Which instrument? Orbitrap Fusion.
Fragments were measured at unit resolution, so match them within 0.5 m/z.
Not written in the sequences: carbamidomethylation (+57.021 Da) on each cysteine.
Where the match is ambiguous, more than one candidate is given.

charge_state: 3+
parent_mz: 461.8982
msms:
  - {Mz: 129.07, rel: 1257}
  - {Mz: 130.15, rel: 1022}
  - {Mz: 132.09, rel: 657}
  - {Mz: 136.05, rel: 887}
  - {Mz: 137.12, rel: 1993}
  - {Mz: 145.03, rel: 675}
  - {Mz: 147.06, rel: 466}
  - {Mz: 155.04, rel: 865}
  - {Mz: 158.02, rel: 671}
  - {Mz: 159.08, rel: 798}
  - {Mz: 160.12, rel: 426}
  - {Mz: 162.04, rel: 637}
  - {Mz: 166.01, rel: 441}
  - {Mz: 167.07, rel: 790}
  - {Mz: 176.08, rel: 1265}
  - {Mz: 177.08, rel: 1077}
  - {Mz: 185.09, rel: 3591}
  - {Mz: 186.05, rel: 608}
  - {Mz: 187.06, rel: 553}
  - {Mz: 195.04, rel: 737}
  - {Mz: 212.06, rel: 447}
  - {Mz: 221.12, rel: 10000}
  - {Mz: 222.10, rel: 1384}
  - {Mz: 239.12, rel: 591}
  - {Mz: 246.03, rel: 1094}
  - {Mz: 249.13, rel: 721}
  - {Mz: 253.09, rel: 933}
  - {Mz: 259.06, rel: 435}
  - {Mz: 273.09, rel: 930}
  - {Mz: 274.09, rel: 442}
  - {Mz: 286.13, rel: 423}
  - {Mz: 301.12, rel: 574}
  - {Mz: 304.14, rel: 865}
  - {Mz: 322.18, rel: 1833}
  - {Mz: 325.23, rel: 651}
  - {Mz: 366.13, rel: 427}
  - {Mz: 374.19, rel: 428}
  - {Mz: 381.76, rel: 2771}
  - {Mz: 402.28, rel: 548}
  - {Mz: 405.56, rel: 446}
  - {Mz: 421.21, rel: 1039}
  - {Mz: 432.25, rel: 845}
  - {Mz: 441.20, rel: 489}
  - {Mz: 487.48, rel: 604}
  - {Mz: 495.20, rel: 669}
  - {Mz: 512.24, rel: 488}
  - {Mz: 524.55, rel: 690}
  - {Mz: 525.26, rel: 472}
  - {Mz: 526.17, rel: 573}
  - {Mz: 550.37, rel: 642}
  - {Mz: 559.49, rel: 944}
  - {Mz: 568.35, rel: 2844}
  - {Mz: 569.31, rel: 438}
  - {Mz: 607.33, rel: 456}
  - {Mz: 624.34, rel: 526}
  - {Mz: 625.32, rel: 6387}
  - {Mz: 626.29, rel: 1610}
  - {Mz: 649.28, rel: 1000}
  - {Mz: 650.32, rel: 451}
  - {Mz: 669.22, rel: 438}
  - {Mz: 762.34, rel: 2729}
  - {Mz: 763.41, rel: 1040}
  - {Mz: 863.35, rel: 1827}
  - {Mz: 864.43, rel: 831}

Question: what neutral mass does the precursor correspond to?
1382.673 Da; that is (m/z − 1.00728) times 3.

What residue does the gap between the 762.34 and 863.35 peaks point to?
It works out to 101.01, which fits threonine (T) (residue mass 101.05).

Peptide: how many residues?
Number of residues: 12.

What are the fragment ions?
- 167.07: y1-H2O
- 185.09: y1
- 221.12: a2
- 249.13: b2
- 304.14: y2-H2O
- 322.18: y2
- 381.76: y6²⁺
- 421.21: y3
- 432.25: y7²⁺
- 559.49: y10-H2O²⁺
- 568.35: y4 or y10²⁺
- 607.33: y5-H2O
- 625.32: y5
- 626.29: y5 13C
- 762.34: y6
- 763.41: y6 13C
- 863.35: y7
- 864.43: y7 13C

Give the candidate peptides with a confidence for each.
TFSGQTHGFVHR[Label:13C(6)15N(4)] - 0.99

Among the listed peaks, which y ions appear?
y1, y2, y3, y5, y6 and y7.

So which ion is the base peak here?
It is a2 at m/z 221.12: the first 2 residues (TF), charge 1+, minus CO.

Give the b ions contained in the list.
b2.